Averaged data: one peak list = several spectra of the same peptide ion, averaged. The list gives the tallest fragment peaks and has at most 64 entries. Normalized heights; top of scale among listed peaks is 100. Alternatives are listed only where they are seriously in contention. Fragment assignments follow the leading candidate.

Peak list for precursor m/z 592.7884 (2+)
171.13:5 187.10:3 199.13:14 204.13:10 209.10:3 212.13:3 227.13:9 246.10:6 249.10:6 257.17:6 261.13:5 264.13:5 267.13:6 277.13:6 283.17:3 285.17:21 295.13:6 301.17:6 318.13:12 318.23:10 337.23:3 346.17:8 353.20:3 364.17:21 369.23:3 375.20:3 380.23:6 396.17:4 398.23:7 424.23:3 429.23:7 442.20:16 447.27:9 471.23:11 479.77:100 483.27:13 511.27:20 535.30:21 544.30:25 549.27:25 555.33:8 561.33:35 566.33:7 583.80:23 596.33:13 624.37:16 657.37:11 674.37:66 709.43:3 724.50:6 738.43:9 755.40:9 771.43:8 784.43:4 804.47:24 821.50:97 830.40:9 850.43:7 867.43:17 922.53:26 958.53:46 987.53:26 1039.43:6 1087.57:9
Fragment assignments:
y_2-17: 187.10
a_2: 199.13
y_2: 204.13
b_2-18: 209.10
b_2: 227.13
y_3-17: 301.17
y_3: 318.13
b_3-18: 346.17
b_3: 364.17
y_4-18: 429.23
y_4: 447.27
y_8(2+): 479.77
a_4: 483.27
b_4: 511.27
y_9-18(2+): 535.30
y_5-17 or y_9(2+): 544.30
y_5: 561.33
precursor-18(2+): 583.80
a_5: 596.33
b_5: 624.37
y_6-17: 657.37
y_6: 674.37
b_6: 738.43
y_7-17: 804.47
y_7: 821.50
b_7-17: 850.43
b_7: 867.43
y_8: 958.53
y_9: 1087.57
Possible sequences: {"PEHFLNENGK": 0.99}
Modifications: none
Calculated mass: 1183.5622 Da
Matched intensity: 70%
Backbone bonds with an ion: 8 of 9
From protein: Cytochrome P450 2E1 (Cyp2e1, P05182)

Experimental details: Sample source (organism): Rattus norvegicus. Tandem mass spectra were obtained by CID. Fragment m/z values are accurate only to about 0.5.